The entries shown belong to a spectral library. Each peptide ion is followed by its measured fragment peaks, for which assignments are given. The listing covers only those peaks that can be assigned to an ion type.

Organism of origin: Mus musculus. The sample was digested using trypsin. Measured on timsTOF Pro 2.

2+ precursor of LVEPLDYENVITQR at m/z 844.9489
326.170 <134> [VEP internal] 342.204 <139> [b3+] 343.158 <295> [ENV internal] 343.199 <92> [ITQ internal] 404.222 <485> [y3+] 517.307 <243> [y4+] 616.377 <89> [y5+] 674.345 <999> [y11++]
730.417 <292> [y6+] 738.869 <323> [y12++] 859.459 <402> [y7+] 1022.525 <290> [y8+] 1137.550 <510> [y9+] 1250.638 <149> [y10+] 1347.686 <607> [y11+] 1476.731 <133> [y12+]
Confidence: 99%

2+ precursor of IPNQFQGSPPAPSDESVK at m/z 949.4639
276.133 <62> [QF internal] 325.186 <67> [b3+] 453.238 <64> [b4+] 728.371 <317> [b6+] 761.368 <519> [y7+] 785.403 <66> [b7+] 787.372 <74> [y15++] 854.419 <83> [b8-H2O+]
855.408 <143> [b8-NH3+] 872.421 <446> [b8+] 892.916 <268> [y17++] 929.457 <151> [y9+] 940.465 <93> [p-H2O++] 940.964 <320> [p-NH3++] 952.462 <176> [b9-NH3+] 1026.509 <999> [y10+]
1113.540 <85> [y11+] 1137.570 <270> [b11+] 1170.566 <98> [y12+] 1298.621 <160> [y13+]
Confidence: 99%

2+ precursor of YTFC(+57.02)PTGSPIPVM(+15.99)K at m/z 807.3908
237.122 <72> [a2+] 247.107 <122> [b2-H2O+] 265.116 <111> [b2+] 344.162 <159> [PVM(+15.99) internal] 394.174 <392> [b3-H2O+] 412.186 <115> [b3+] 426.269 <178> [y4-CH4SO+] 490.267 <999> [y4+]
544.220 <249> [a4+] 572.218 <155> [b4+] 700.404 <264> [y6+] 844.457 <172> [y8+] 914.368 <111> [b8+] 978.558 <269> [y10-CH4SO+] 1042.557 <593> [y10+] 1138.591 <68> [y11-CH4SO+]
Confidence: 99%